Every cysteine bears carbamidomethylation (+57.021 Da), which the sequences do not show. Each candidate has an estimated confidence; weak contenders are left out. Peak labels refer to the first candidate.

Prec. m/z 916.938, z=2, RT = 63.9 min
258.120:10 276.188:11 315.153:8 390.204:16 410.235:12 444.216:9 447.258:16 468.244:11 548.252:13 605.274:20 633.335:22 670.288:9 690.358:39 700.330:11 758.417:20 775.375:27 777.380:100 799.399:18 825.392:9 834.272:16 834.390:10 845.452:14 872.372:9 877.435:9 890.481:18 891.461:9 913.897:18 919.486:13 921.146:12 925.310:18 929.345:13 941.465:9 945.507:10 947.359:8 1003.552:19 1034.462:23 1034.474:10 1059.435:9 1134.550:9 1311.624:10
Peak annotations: 548.25 y4, 605.27 y5 +G, 775.38 y7 +GL, 1034.47 y9 +VC, 390.20 b3 +IFE, 700.33 b5 +YF, 799.40 b6 +V
Top candidate: IFEYFVVCGLGPEM[Oxidation]R
Match confidence: 90%
Other contenders: nothing close
Mods: oxidation on M14
Formula: C84H125N19O23S2
Calculated monoisotopic mass: 1831.8637 Da
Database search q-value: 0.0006
Residues whose order the peaks leave open: I1-E3, Y4-F5, V7-C8, G9-L10, P12-R15

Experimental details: Taxon: Arabidopsis thaliana. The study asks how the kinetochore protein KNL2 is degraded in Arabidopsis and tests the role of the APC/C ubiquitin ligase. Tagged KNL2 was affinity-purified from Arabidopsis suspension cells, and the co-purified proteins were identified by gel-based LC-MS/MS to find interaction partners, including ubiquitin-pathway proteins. The protease used was trypsin. Source instrument: maXis.